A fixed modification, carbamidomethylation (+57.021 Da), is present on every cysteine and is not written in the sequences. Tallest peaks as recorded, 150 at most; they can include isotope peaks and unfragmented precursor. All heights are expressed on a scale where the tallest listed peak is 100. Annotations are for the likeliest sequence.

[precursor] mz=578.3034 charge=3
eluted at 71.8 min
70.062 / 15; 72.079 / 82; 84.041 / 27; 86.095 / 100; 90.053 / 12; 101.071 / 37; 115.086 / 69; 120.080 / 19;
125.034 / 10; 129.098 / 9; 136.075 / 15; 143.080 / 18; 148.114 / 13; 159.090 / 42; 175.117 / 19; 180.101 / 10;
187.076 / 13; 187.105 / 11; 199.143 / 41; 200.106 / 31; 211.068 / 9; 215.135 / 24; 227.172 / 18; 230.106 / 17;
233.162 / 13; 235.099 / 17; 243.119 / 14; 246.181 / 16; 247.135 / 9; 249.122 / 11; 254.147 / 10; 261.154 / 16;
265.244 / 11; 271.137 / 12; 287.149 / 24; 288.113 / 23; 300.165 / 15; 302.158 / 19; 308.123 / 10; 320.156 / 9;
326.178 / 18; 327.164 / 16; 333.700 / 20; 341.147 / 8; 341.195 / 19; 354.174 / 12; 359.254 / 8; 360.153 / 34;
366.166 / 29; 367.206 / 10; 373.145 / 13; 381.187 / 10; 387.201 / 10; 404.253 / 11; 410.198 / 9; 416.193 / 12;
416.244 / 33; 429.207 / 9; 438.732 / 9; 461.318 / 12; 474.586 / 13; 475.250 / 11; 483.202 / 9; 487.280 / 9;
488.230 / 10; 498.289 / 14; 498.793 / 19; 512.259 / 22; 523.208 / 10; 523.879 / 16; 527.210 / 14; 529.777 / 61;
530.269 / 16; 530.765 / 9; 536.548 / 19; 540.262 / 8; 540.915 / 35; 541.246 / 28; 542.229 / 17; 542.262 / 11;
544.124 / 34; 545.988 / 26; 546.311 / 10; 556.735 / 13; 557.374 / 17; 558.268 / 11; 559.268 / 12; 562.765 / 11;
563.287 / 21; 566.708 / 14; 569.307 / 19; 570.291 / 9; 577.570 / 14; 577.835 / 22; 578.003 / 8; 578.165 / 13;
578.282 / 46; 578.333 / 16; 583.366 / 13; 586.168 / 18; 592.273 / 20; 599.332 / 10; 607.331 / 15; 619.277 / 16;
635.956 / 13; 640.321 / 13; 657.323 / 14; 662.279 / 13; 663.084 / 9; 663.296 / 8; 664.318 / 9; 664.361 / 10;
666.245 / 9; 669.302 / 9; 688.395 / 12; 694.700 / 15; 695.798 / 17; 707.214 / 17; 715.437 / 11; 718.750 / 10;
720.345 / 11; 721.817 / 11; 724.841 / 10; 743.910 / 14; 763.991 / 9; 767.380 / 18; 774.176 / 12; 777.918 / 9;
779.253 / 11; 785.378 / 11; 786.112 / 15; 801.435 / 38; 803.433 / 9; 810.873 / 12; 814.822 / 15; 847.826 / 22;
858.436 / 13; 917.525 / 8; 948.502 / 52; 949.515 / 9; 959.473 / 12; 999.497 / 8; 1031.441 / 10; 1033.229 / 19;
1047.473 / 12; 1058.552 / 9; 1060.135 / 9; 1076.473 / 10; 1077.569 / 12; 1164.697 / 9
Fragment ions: 246.181 [y2 +VK], 557.374 [y5 +PTL], 801.435 [y7 +DE], 948.502 [y8 +F], 143.080 [b2 +AA], 200.106 [b3 +G], 271.137 [b4 +A], 558.268 [b6 +TW], 657.323 [b7 +V], 785.378 [b8 +Q], 1047.473 [b10 +FD], 1058.552 [y9-H2O], 529.777 [y9-H2O++], 530.269 [y9-NH3++], 354.174 [b5-H2O], 540.262 [b6-H2O], 767.380 [b8-H2O], 115.086 [a2], 387.201 [TWV internal], 416.193 [GATW internal], 72.079 [Imm-V], 86.095 [Imm-L/I], 101.071 [Imm-Q], 120.080 [Imm-F], 159.090 [Imm-W]
Best hit: AAGATWVQFDEPTLVK (99%)
Mass error: +3.0 ppm | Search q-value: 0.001 | From protein: 5-methyltetrahydropteroyltriglutamate--homocysteine S-methyltransferase (L484_009365, W9R640) | Residues whose order the peaks leave open: T5-W6, P12-L14, V15-K16

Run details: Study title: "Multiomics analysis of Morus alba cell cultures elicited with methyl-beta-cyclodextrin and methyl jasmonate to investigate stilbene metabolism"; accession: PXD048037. The sample was prepared from Morus alba. Sample details: material: suspension culture cells; extract: total protein, phenol extraction, tryptic digest. Digestion enzyme: trypsin. How were the spectra acquired? On 6550 iFunnel Q-TOF LC/MS, using CID.